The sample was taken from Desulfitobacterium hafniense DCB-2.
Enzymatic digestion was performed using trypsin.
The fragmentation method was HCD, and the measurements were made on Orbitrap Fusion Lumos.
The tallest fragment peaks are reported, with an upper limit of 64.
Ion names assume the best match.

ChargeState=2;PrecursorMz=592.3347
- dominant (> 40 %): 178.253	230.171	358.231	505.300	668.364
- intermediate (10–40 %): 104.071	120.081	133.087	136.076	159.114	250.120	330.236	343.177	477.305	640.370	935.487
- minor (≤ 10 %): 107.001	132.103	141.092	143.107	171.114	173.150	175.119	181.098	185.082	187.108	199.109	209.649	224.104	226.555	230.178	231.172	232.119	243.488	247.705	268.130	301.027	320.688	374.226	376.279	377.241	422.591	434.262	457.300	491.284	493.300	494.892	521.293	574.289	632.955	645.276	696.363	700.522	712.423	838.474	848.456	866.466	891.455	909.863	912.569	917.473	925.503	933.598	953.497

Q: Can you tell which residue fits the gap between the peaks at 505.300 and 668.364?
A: Observed 163.064, residue mass 163.063, matched to tyrosine (Y).

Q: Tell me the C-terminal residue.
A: That is leucine or isoleucine (L/I).

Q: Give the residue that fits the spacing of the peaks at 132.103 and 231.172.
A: For a gap of 99.069, the match is valine (V), with residue mass 99.068.

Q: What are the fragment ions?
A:
132.103: y1
231.172: y2
358.231: b1
505.300: b2
668.364: b3
866.466: b5
953.497: b6
848.456: b5-18
935.487: b6-18
330.236: a1
477.305: a2
640.370: a3
838.474: a5
925.503: a6
159.114: SV-28 internal
171.114: PT-28 internal
181.098: PT-18 internal
187.108: SV internal
199.109: PT internal
120.081: Imm-F
136.076: Imm-Y
230.171: cleaved tag

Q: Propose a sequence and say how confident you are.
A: [TMT6plex]-QFYPTSVL (prob. 98%)

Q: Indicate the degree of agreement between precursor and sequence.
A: Referenced to the computed m/z of 592.3317, the error is +5.1 ppm.

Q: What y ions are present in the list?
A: y1 and y2.

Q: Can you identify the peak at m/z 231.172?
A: The ion y2 gives the peak at m/z 231.172; it corresponds to the last 2 residues (VL), charge 1+.

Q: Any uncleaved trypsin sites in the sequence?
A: Count: 0.